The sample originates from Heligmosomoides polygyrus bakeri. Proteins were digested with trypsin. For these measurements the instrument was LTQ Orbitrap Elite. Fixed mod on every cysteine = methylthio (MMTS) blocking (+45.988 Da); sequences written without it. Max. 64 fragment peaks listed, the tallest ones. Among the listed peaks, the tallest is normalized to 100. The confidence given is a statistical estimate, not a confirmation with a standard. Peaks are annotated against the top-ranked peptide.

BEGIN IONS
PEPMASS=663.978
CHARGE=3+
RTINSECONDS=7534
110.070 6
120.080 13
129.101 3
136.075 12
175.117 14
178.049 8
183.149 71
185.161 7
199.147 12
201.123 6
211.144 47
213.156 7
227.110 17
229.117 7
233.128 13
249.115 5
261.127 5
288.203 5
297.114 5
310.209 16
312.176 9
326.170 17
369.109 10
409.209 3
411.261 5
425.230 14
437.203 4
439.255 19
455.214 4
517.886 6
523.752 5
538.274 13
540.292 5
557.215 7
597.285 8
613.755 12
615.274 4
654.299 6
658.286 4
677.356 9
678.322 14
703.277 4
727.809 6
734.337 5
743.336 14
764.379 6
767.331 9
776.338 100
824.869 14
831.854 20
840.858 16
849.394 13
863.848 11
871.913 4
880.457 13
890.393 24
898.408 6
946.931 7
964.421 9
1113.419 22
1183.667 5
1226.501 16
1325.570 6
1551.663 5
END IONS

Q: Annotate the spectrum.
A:
175.117 → y1 +R
312.176 → y2 +H
540.292 → y4 +DL
849.394 → y7 +GDH
964.421 → y8 +D
1113.419 → y9 +C
557.215 → y9++
1226.501 → y10 +L
613.755 → y10++
1325.570 → y11 +V
727.809 → y12++ +E
1551.663 → y13 +P
776.338 → y13++
840.858 → y14++ +E
890.393 → y15++ +V
946.931 → y16++ +I
211.144 → b2 +PI
310.209 → b3 +V
439.255 → b4 +E
767.331 → y13-H2O++
831.854 → y14-H2O++
183.149 → a2
411.261 → a4
201.123 → int. VE-CO
229.117 → int. VE
326.170 → int. VEP
455.214 → int. VEPE
703.277 → int. PEVLCD
110.070 → immonium H

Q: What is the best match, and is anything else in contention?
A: PIVEPEVLCDGDHDLHR, 99%

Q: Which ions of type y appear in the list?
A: y1, y2, y4, y7, y8, y9, y10, y11, y12, y13, y14, y15 and y16.